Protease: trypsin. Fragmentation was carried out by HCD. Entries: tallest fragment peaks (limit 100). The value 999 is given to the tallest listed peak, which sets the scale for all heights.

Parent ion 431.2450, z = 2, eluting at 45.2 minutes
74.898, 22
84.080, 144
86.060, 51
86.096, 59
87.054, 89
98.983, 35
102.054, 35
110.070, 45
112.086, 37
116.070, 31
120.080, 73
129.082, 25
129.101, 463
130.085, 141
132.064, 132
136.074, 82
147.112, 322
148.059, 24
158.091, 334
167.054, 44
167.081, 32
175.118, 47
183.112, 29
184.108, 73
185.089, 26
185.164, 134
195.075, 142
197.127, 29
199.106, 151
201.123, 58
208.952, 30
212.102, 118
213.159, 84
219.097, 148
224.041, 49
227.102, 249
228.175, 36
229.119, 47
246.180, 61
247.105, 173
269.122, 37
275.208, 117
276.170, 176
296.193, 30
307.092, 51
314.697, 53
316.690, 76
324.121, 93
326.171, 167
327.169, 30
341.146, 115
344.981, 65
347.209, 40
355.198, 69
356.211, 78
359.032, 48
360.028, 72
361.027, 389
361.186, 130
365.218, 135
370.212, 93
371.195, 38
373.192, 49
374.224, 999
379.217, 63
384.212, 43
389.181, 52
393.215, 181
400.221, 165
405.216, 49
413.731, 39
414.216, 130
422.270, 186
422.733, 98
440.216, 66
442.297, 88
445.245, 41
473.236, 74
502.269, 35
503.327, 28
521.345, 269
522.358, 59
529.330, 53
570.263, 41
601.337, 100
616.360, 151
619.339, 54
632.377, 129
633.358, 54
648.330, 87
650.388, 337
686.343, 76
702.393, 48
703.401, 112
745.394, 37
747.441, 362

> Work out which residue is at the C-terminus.
That is lysine (K).

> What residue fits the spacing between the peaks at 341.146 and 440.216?
Subtraction gives 99.070, which matches the residue mass of valine (V) (99.068).

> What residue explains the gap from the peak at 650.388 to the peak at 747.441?
The distance between the peaks is 97.053, which fits the residue mass of proline (P), 97.053.

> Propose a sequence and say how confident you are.
NPEVFKK
Estimated confidence: 0.99
Also possible: nothing close

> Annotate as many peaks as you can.
374.224 -> y6 2+ | 129.101 -> y1-H2O | 747.441 -> y6 | 650.388 -> y5 | 147.112 -> y1 | 521.345 -> y4 | 326.171 -> internal PEV | 84.080 -> imm(K-NH3) | 195.075 -> b2-NH3 | 130.085 -> y1-NH3 | 365.218 -> y6-H2O 2+ | 632.377 -> y5-H2O | 212.102 -> b2 | 275.208 -> y2 | 341.146 -> b3 | 601.337 -> internal PEVFK | 422.733 -> precursor-NH3 2+ | 324.121 -> b3-NH3 | 87.054 -> a1 | 316.690 -> y5-H2O 2+ | 473.236 -> internal PEVF | 120.080 -> imm(F) | 184.108 -> a2 | 440.216 -> b4 | 633.358 -> y5-NH3 | 102.054 -> imm(E)

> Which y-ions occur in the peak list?
y1, y2, y4, y5 and y6.

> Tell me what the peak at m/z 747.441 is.
The identity of the m/z 747.441 peak is y6: the last 6 residues (PEVFKK), charge 1+.

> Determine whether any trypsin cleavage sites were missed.
1: after K6.